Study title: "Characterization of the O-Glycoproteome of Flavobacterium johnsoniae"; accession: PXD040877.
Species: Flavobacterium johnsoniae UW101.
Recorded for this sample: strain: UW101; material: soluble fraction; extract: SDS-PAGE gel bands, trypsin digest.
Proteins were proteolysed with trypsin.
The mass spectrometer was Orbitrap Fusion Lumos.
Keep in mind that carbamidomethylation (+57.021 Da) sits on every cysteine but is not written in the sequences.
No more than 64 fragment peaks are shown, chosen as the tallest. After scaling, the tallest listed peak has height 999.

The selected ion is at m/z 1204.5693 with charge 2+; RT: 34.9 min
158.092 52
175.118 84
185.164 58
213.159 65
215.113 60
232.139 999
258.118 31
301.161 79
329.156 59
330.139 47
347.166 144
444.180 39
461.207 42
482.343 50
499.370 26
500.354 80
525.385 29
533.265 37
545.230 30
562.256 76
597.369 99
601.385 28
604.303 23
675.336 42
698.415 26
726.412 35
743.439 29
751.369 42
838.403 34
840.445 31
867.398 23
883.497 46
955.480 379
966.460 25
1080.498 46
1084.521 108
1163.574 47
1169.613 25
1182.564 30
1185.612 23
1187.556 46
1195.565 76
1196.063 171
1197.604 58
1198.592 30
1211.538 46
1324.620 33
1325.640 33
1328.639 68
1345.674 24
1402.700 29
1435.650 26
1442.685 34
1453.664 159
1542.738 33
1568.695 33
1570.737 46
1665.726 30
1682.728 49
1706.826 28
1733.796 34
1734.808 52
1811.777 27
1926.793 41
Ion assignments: 175.12: y1 +R | 232.14: y2 +G | 347.17: y3 +N(deam) | 461.21: y4 +N | 562.26: y5 +T | 675.34: y6 +L | 838.40: y7 +Y | 966.46: y8 +Q | 1080.50: y9 +N | 1211.54: y10 +M | 1324.62: y11 +L | 1453.66: y12 +E | 1568.70: y13 +D | 1682.73: y14 +N | 1811.78: y15 +E | 1926.79: y16 +D | 213.16: b2 +IV | 482.34: b4 +LR | 597.37: b5 +D | 726.41: b6 +E | 840.45: b7 +N | 955.48: b8 +D | 1084.52: b9 +E | 1197.60: b10 +L | 1328.64: b11 +M | 1442.69: b12 +N | 1570.74: b13 +Q | 1733.80: b14 +Y | 867.40: b14++ | 158.09: y1-NH3 | 215.11: y2-NH3 | 329.16: y3-H2O | 330.14: y3-NH3 | 444.18: y4-NH3 | 545.23: y5-NH3 | 1435.65: y12-H2O | 1665.73: y14-NH3 | 185.16: a2 | 698.42: a6 | 1169.61: a10 | 1195.57: p-H2O++ | 1196.06: p-NH3++ | 1734.81: b14 isotope
Candidate: IVLRDENDELMNQYLTNN(deam)GR
Match confidence: high
Modifications: deamidation on N18; Monoisotopic mass: 2407.1438 Da; Intensity explained: 83%; Cleavages seen: 17 of 19; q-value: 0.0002; Protein: Thioredoxin family protein (Fjoh_0571, A5FMG8); Measured neutral mass: 2407.124 Da